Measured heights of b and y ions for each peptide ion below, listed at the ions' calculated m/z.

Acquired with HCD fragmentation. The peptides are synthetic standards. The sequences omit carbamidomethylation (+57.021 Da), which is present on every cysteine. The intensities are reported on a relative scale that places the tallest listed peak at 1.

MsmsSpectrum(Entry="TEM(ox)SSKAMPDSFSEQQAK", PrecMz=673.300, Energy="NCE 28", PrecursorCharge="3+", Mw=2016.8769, peak_mz=np.array([690.342, 894.401, 568.765, 1136.522, 882.370, 231.098, 924.442, 751.329, 837.410, 603.310, 820.883, 1039.469, 474.267, 147.113, 591.244, 1181.481, 419.209, 634.285, 378.133, 777.367, 218.150, 376.168]), I=np.array([1.00, 0.83, 0.67, 0.56, 0.54, 0.42, 0.37, 0.29, 0.27, 0.26, 0.23, 0.20, 0.13, 0.12, 0.11, 0.11, 0.06, 0.06, 0.06, 0.06, 0.05, 0.04]), ann=["y6", "y16++", "y10++", "y10", "b8", "b2", "y8", "b7", "y7", "y5", "y15++", "y9", "y4", "y1", "b11++", "b11", "y7++", "y11++", "b3", "y14++", "y2", "b7++"])

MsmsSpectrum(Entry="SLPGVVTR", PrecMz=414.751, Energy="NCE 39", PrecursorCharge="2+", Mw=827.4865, peak_mz=np.array([531.325, 628.378, 474.303, 375.235, 175.119, 314.692, 201.123, 276.167, 454.266, 355.198]), I=np.array([1.00, 0.46, 0.19, 0.18, 0.18, 0.12, 0.08, 0.07, 0.01, 0.01]), ann=["y5", "y6", "y4", "y3", "y1", "y6++", "b2", "y2", "b5", "b4"])

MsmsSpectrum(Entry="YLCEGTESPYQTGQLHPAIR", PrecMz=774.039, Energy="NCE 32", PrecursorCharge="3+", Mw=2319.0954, peak_mz=np.array([456.293, 690.873, 593.352, 992.564, 891.516, 734.389, 277.155, 877.945, 1380.738, 437.185, 706.436, 175.119, 1022.481, 1120.622, 942.466, 834.494, 798.910, 1283.686, 849.434, 496.785, 1467.770, 642.346, 359.240, 560.815, 288.203, 446.262, 297.180, 566.228, 1596.813, 1079.023, 940.372, 623.249, 724.297, 853.340, 1754.882]), I=np.array([1.00, 0.44, 0.35, 0.30, 0.27, 0.26, 0.23, 0.21, 0.19, 0.19, 0.16, 0.13, 0.12, 0.12, 0.10, 0.07, 0.07, 0.06, 0.06, 0.05, 0.05, 0.05, 0.05, 0.05, 0.04, 0.04, 0.03, 0.02, 0.02, 0.01, 0.01, 0.01, 0.01, 0.01, 0.01]), ann=["y4", "y12++", "y5", "y9", "y8", "y13++", "b2", "y16++", "y12", "b3", "y6", "y1", "y18++", "y10", "y17++", "y7", "y14++", "y11", "y15++", "y9++", "y13", "y11++", "y3", "y10++", "y2", "y8++", "y5++", "b4", "y14", "y19++", "b8", "b5", "b6", "b7", "y16"])

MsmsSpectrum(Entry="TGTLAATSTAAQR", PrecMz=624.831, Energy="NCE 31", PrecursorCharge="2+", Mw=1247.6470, peak_mz=np.array([805.416, 876.453, 734.379, 260.124, 633.331, 989.537, 546.299, 373.208, 159.076, 175.119, 444.245, 445.252, 374.215]), I=np.array([1.00, 0.73, 0.64, 0.32, 0.27, 0.14, 0.10, 0.09, 0.09, 0.09, 0.08, 0.06, 0.05]), ann=["y8", "y9", "y7", "b3", "y6", "y10", "y5", "b4", "b2", "y1", "b5", "y4", "y3"])

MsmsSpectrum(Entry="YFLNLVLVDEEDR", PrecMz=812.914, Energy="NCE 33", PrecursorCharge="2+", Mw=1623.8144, peak_mz=np.array([875.411, 974.479, 311.139, 762.326, 1201.606, 548.231, 663.258, 175.119, 1314.690, 1087.563, 538.266, 290.146, 424.223, 651.350, 419.188, 750.419, 1461.758, 863.503, 438.209]), I=np.array([1.00, 0.81, 0.61, 0.42, 0.37, 0.31, 0.29, 0.25, 0.24, 0.23, 0.12, 0.11, 0.11, 0.11, 0.07, 0.03, 0.02, 0.01, 0.01]), ann=["y7", "y8", "b2", "y6", "y10", "y4", "y5", "y1", "y11", "y9", "b4", "y2", "b3", "b5", "y3", "b6", "y12", "b7", "y7++"])

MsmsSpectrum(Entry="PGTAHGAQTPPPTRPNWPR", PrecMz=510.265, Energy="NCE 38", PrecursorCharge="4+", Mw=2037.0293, peak_mz=np.array([560.804, 512.278, 609.331, 508.251, 175.119, 413.228, 261.127, 374.205, 155.081, 360.675, 592.284, 232.616, 464.225, 720.342, 825.448, 296.646, 406.556, 659.854, 571.297, 463.751, 272.172, 256.129, 1023.548, 521.247, 821.390, 787.913, 669.347, 327.166, 411.199, 926.495, 1120.601]), I=np.array([1.00, 0.72, 0.54, 0.46, 0.44, 0.33, 0.28, 0.26, 0.20, 0.18, 0.17, 0.15, 0.15, 0.13, 0.11, 0.11, 0.10, 0.10, 0.09, 0.08, 0.07, 0.07, 0.07, 0.06, 0.06, 0.06, 0.05, 0.05, 0.04, 0.04, 0.03]), ann=["y9++", "y8++", "y10++", "b11++", "y1", "y6++", "b6++", "y9+++", "b2", "b8++", "b7", "b5++", "b5", "b8", "y6", "b7++", "y10+++", "y11++", "y15+++", "y7++", "y2", "b3", "y8", "b6", "b9", "y14++", "y5", "b4", "b9++", "y7", "y9"])

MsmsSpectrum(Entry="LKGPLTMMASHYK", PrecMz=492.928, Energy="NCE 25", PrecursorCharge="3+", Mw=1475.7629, peak_mz=np.array([618.299, 736.345, 605.304, 682.347, 610.392, 534.267, 741.433, 867.385, 242.186, 368.676, 434.196, 968.433, 310.176, 589.788, 484.720, 509.345, 147.113, 447.235, 303.156, 305.700, 371.220, 872.473, 1081.517, 584.304, 267.637, 396.261, 472.259, 665.836, 299.208, 436.740, 541.262, 255.176, 943.510]), I=np.array([1.00, 0.57, 0.57, 0.37, 0.25, 0.23, 0.23, 0.22, 0.15, 0.14, 0.13, 0.12, 0.12, 0.11, 0.08, 0.07, 0.07, 0.06, 0.05, 0.04, 0.04, 0.03, 0.03, 0.03, 0.02, 0.02, 0.02, 0.01, 0.01, 0.01, 0.01, 0.01, 0.01]), ann=["y11++", "y6", "y5", "y12++", "b6", "y4", "b7", "y7", "b2", "y6++", "y7++", "y8", "y2", "y10++", "y8++", "b5", "y1", "y3", "y5++", "b6++", "b7++", "b8", "y9", "b11++", "y4++", "b4", "b9++", "b12++", "b3", "b8++", "y9++", "b5++", "b9"])